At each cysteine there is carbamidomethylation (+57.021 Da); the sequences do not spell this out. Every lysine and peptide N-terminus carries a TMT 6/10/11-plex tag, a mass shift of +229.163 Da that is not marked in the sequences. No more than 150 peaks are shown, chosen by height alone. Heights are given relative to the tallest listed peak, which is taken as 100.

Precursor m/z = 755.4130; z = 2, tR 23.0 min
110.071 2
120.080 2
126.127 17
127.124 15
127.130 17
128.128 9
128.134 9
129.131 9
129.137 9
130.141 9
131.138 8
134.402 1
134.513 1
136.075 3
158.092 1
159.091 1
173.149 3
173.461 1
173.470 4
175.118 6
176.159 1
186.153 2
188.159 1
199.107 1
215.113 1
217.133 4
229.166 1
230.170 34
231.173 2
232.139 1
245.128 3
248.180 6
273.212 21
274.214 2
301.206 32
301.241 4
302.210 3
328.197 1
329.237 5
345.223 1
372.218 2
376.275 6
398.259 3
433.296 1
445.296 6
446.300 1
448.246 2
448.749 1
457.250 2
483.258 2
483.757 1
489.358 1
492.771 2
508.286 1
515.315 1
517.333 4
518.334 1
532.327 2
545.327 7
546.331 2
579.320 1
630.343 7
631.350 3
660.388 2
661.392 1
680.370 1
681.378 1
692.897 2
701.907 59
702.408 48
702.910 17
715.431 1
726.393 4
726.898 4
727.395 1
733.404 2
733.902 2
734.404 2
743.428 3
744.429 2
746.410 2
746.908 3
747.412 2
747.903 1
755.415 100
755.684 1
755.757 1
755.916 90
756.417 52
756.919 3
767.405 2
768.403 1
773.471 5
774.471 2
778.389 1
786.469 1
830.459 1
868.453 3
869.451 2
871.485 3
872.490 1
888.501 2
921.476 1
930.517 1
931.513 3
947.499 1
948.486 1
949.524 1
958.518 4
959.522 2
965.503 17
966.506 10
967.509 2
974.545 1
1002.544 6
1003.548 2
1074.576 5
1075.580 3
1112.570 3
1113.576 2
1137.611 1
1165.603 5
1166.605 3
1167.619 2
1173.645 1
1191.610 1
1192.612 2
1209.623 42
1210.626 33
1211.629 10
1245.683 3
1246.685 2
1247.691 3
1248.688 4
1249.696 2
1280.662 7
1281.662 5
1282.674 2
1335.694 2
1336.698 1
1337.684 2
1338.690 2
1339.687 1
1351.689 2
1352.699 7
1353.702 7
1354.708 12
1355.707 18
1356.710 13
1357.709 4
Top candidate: APFPTSTAYLGR, 99%
PTMs: only the fixed ones | Molecular formula: C67[13C]4H109N16[15N]O19 | Calculated mass: 1508.8190 Da | Precursor mass error: -5.0 ppm | Backbone bonds with an ion: 11 of 11 | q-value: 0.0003 | Source protein: Putative mRNA decapping protein (CTHT_0038110, G0S8A3) | Residues: 47-58 | Taxon: Chaetomium thermophilum | Precursor neutral mass: 1508.811 Da | Order not fixed by the main ion series: none
Annotated peaks: 755.415: p++, 755.916: p++ isotope, 756.417: p++ 2nd isotope, 1209.623: y11, 230.170: intact tag, 1210.626: y11 isotope, 301.206: b1, 273.212: a1, 127.130: reporter, 965.503: y9, 126.127: reporter, 127.124: reporter, 1211.629: y11 2nd isotope, 966.506: y9 isotope, 128.128: reporter, 128.134: reporter, 130.141: reporter, 129.137: reporter, 129.131: reporter, 131.138: reporter, 545.327: b3, 1002.544: b8, 175.118: y1, 1165.603: b9, 217.133: internal PF-CO, 517.333: a3, 1166.605: b9 isotope, 746.908: p-NH3++, 136.075: imm. Y, 743.428: b5, 302.210: b1 isotope, 245.128: internal PF, 756.919: p++ 3rd isotope, 398.259: b2, 1112.570: y10, 931.513: b7, 868.453: y8, 967.509: y9 2nd isotope, 767.405: y7, 231.173: intact tag isotope, 1113.576: y10 isotope, 274.214: a1 isotope, 546.331: b3 isotope, 1003.548: b8 isotope, 483.258: y9++, 746.410: p-H2O++, 744.429: b5 isotope, 120.080: imm. F, 869.451: y8 isotope, 747.412: p-NH3++ isotope, 483.757: y9++ isotope, 158.092: y1-NH3, 579.320: y5, 947.499: y9-H2O, 768.403: y7 isotope, 715.431: a5, 508.286: y4, 328.197: y3-NH3, 232.139: y2, 680.370: y6, 345.223: y3, 215.113: y2-NH3, 1137.611: a9, 518.334: a3 isotope, 830.459: b6, 199.107: internal PT, 1191.610: y11-H2O, 974.545: a8

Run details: The specimen is from Thermochaetoides thermophila. The protease here was trypsin. Fragment spectra were generated by HCD and measured on Q Exactive Plus.